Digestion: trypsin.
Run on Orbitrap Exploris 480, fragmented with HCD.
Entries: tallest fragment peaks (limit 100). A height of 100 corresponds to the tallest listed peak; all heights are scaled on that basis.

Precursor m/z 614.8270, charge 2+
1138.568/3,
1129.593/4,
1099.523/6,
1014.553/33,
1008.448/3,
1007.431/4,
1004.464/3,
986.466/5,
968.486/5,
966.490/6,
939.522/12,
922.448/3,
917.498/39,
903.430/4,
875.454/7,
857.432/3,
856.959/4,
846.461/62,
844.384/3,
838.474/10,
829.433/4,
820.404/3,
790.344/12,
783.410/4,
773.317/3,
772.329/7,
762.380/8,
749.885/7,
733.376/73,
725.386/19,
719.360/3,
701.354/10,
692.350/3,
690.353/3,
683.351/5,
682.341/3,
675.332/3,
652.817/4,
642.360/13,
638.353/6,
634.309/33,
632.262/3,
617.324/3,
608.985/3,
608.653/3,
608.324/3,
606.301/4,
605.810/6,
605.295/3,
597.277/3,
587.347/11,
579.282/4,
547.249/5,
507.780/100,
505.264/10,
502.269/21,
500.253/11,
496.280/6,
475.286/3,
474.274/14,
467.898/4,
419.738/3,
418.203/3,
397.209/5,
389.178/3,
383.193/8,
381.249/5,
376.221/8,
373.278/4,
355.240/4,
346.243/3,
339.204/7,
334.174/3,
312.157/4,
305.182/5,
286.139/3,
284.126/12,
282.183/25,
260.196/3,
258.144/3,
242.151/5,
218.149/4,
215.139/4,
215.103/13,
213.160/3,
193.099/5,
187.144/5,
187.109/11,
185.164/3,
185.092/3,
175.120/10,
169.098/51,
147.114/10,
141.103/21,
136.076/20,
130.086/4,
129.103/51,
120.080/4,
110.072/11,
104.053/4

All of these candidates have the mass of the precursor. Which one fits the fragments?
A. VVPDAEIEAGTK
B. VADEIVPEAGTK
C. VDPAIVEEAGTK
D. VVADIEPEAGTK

Final answer: C, VDPAIVEEAGTK. Counting the matched b and y ions gives 5 for A, 6 for B, 14 for C and 5 for D.

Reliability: very high, 99%
Fragment ions: y1+ 147.114; y3+ 305.182; y4+ 376.221; y5+ 505.264; y6+ 634.309; y7+ 733.376; y8+ 846.461; y9+ 917.498; y10+ 1014.553; y10++ 507.780; b2+ 215.103; b3+ 312.157; b4+ 383.193; b5+ 496.280; y1-H2O+ 129.103; y1-NH3+ 130.086; y8-NH3+ 829.433; a2+ 187.109; internal-PA-CO 141.103; internal-PA 169.098; internal-IV-CO 185.164; internal-IV 213.160; internal-PAI 282.183; internal-DPA 284.126; internal-PAIV 381.249; internal-DPAI 397.209